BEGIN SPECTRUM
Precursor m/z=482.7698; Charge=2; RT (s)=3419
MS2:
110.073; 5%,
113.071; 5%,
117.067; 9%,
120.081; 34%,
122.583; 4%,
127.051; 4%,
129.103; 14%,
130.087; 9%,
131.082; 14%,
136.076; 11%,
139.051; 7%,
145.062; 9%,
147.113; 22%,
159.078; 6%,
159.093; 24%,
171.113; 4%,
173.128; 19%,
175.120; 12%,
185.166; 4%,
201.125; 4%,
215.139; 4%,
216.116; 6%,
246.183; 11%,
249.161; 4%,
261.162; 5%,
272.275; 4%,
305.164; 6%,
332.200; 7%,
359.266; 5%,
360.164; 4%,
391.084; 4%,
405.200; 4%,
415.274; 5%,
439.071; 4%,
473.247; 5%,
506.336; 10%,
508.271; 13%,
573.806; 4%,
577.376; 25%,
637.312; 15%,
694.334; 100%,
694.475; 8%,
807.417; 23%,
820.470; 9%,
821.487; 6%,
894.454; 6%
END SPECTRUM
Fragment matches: 147.113 = y1, 246.183 = y2, 359.266 = y3, 506.336 = y4, 577.376 = y5, 820.470 = y7, 145.062 = b2, 129.103 = y1-H2O, 130.087 = y1-NH3, 127.051 = b2-H2O, 117.067 = a2, 332.200 = int(AFI), 120.081 = imm(F), 159.093 = imm(W)
Assignment: GSGWAFIVK [99%]
PTMs: none; Theoretical neutral mass: 963.5178 Da; Mass error: +7.5 ppm; Explained intensity: 37%; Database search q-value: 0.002; Source protein: Superoxide dismutase [Mn], mitochondrial (SOD2, P00447); Residues: 156-164; Taxon: Saccharomyces cerevisiae; Measured neutral mass: 963.525 Da; Order not shown by the fragments: G1-S2, G3-W4

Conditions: Source species: Saccharomyces cerevisiae. Experimental condition: material: mitochondria; genotype: fmp40 deletion; method: Orbitrap Exploris 480, DDA positive mode. Proteins were digested with trypsin. Fragmentation technique: HCD.